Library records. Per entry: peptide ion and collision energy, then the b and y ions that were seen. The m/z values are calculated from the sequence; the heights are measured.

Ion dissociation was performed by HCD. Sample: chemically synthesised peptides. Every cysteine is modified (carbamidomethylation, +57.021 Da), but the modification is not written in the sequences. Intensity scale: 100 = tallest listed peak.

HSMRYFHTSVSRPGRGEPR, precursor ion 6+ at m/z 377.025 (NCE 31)
136.589, 3 "y2^2"
175.119, 55 "y1"
225.098, 11 "b2"
256.624, 19 "b4^2"
256.809, 6 "y7^3"
272.172, 100 "y2"
307.672, 2 "y5^2"
308.842, 2 "y8^3"
320.482, 6 "b7^3"
336.183, 5 "y6^2"
337.853, 12 "y9^3"
338.155, 10 "b5^2"
354.164, 2 "b8^3"
370.876, 30 "y10^3"
384.709, 41 "y7^2"
399.886, 77 "y11^3"
401.214, 3 "y3"
411.689, 29 "b6^2"
433.569, 54 "y12^3"
458.236, 8 "y4"
479.255, 5 "y13^3"
480.219, 7 "b7^2"
497.242, 13 "b12^3"
506.276, 5 "y9^2"
528.278, 3 "y14^3"
599.326, 5 "y11^2"
675.303, 3 "b5"
822.372, 8 "b6"

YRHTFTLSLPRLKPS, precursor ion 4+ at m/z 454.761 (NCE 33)
106.050, 14 "y1"
203.103, 100 "y2"
229.119, 31 "b3^2"
279.643, 33 "b4^2"
300.695, 1 "y5^2"
320.172, 33 "b2"
349.221, 10 "y6^2"
353.177, 11 "b5^2"
371.233, 6 "y10^3"
403.701, 18 "b6^2"
405.763, 8 "y7^2"
444.282, 1 "y4"
449.279, 31 "y8^2"
457.231, 57 "b3"
460.243, 5 "b7^2"
503.759, 8 "b8^2"
505.821, 29 "y9^2"
556.345, 57 "y10^2"
558.278, 26 "b4"
600.383, 4 "y5"
629.880, 6 "y11^2"
697.436, 49 "y6"
705.347, 9 "b5"
806.394, 6 "b6"
810.520, 13 "y7"
897.552, 46 "y8"
1010.636, 6 "y9"
1111.683, 3 "y10"

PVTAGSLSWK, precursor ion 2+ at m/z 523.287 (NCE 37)
147.113, 76 "y1"
197.128, 79 "b2"
298.176, 16 "b3"
333.192, 46 "y2"
420.224, 41 "y3"
533.308, 9 "y4"
620.340, 10 "y5"
677.362, 35 "y6"
748.399, 34 "y7"
849.446, 100 "y8"
948.515, 37 "y9"

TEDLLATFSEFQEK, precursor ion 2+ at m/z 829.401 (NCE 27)
147.113, 4 "y1"
231.098, 28 "b2"
276.155, 6 "y2"
346.124, 100 "b3"
404.214, 9 "y3"
459.209, 54 "b4"
551.282, 16 "y4"
572.293, 21 "b5"
600.301, 1 "y10^2"
643.330, 10 "b6"
656.843, 1 "y11^2"
680.325, 9 "y5"
714.356, 1 "y12^2"
744.377, 4 "b7"
767.357, 32 "y6"
891.446, 1 "b8"
914.425, 33 "y7"
978.478, 1 "b9"
1015.473, 61 "y8"
1086.510, 93 "y9"
1107.520, 1 "b10"
1199.594, 35 "y10"
1254.589, 1 "b11"
1312.678, 6 "y11"
1382.647, 1 "b12"
1427.705, 13 "y12"
1556.748, 1 "y13"

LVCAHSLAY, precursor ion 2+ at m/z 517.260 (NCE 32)
182.081, 100 "y1"
213.160, 27 "b2"
253.118, 34 "y2"
291.147, 2 "b5^2"
334.663, 11 "b6^2"
373.190, 7 "b3"
391.205, 8 "b7^2"
444.228, 3 "b4"
460.718, 2 "y8^2"
581.286, 12 "b5"
590.293, 20 "y5"
661.330, 7 "y6"
668.318, 34 "b6"
781.403, 17 "b7"
821.361, 55 "y7"
852.440, 17 "b8"
920.429, 13 "y8"

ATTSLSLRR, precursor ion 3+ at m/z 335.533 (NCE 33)
173.092, 19 "b2"
175.119, 95 "y1"
222.656, 2 "y3^2"
266.172, 12 "y4^2"
322.714, 26 "y5^2"
331.220, 2 "y2"
366.230, 77 "y6^2"
416.754, 100 "y7^2"
444.304, 6 "y3"
467.277, 31 "y8^2"
531.336, 27 "y4"
644.420, 7 "y5"
731.452, 12 "y6"

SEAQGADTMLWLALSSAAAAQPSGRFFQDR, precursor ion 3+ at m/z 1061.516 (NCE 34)
175.119, 62 "y1"
217.082, 100 "b2"
283.140, 3 "y4^2"
288.119, 36 "b3"
290.146, 3 "y2"
416.178, 13 "b4"
418.204, 3 "y3"
473.199, 8 "b5"
544.236, 7 "b6"
555.278, 9 "y9^2"
565.273, 4 "y4"
619.307, 4 "y10^2"
654.826, 4 "y11^2"
659.263, 3 "b7"
690.344, 4 "y12^2"
712.341, 6 "y5"
725.863, 6 "y13^2"
760.311, 5 "b8"
761.381, 6 "y14^2"
804.898, 13 "y15^2"
848.414, 32 "y16^2"
891.351, 2 "b9"
904.956, 28 "y17^2"
940.474, 62 "y18^2"
997.016, 64 "y19^2"
1090.056, 80 "y20^2"
1109.549, 4 "y9"
1146.598, 59 "y21^2"
1212.118, 33 "y22^2"
1262.642, 46 "y23^2"
1320.155, 46 "y24^2"
1355.674, 20 "y25^2"
1384.185, 75 "y26^2"
1448.214, 6 "y27^2"
1483.733, 6 "y28^2"
1504.714, 3 "b29^2"

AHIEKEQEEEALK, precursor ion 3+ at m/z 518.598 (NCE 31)
147.113, 39 "y1"
209.103, 100 "b2"
226.119, 7 "b4^2"
260.197, 9 "y2"
322.187, 15 "b3"
331.234, 8 "y3"
451.230, 8 "b4"
552.283, 22 "y9^2"
589.319, 10 "y5"
612.281, 21 "b10^2"
616.804, 22 "y10^2"
647.799, 21 "b11^2"
673.346, 96 "y11^2"
704.341, 6 "b12^2"
718.362, 17 "y6"
846.420, 10 "y7"
975.463, 10 "y8"
1294.591, 4 "b11"

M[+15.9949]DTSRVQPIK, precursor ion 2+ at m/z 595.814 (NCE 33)
147.113, 40 "y1"
260.197, 7 "y2"
263.070, 8 "b2"
357.250, 43 "y3"
364.117, 3 "b3"
417.692, 64 "b7^2"
464.782, 28 "y8^2"
466.219, 15 "b8^2"
607.250, 6 "b5"
706.319, 13 "b6"
827.510, 7 "y7"
834.377, 100 "b7"
928.557, 11 "y8"
1043.584, 7 "y9"
1044.514, 23 "b9"